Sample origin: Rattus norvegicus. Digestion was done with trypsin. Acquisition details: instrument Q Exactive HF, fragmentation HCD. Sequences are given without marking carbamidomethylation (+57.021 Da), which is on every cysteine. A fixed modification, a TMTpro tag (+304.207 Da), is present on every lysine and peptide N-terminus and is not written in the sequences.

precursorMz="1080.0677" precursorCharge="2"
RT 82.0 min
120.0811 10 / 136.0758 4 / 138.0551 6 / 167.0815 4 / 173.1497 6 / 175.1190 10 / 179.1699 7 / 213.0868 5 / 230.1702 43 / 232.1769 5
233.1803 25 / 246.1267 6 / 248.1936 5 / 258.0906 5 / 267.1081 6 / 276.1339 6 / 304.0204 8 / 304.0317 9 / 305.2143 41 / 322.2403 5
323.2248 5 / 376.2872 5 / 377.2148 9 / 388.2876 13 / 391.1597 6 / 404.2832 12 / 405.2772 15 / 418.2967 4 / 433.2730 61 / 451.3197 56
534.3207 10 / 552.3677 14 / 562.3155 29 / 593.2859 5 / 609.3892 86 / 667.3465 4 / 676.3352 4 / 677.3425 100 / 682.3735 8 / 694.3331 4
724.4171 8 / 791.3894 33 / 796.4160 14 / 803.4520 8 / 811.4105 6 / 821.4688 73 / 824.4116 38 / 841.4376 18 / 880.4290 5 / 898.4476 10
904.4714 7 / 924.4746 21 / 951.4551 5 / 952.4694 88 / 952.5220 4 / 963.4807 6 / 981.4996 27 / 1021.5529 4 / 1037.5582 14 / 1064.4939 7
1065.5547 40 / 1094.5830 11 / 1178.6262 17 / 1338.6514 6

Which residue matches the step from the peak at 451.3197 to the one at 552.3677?
Observed difference: 101.0480. Matching residue: threonine (T). Residue mass: 101.0477.

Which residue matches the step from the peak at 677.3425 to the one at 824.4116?
Observed 147.0691, residue mass 147.0684, matched to phenylalanine (F).

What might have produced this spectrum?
{"QEDFQLLCPDGTK": 0.99}

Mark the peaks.
  120.0811 immonium F
  213.0868 internal PD
  258.0906 internal CP
  276.1339 internal FQ
  305.2143 cleaved tag
  391.1597 internal DFQ
  405.2772 a(1)
  433.2730 b(1)
  451.3197 y(1)
  534.3207 a(2)
  552.3677 y(2)
  562.3155 b(2)
  609.3892 y(3)
  677.3425 b(3)
  724.4171 y(4)
  796.4160 a(4)
  803.4520 y(5)-H2O
  821.4688 y(5)
  824.4116 b(4)
  924.4746 a(5)
  952.4694 b(5)
  963.4807 y(6)-H2O
  981.4996 y(6)
  1037.5582 a(6)
  1065.5547 b(6)
  1094.5830 y(7)

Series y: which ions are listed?
y1, y2, y3, y4, y5, y6 and y7.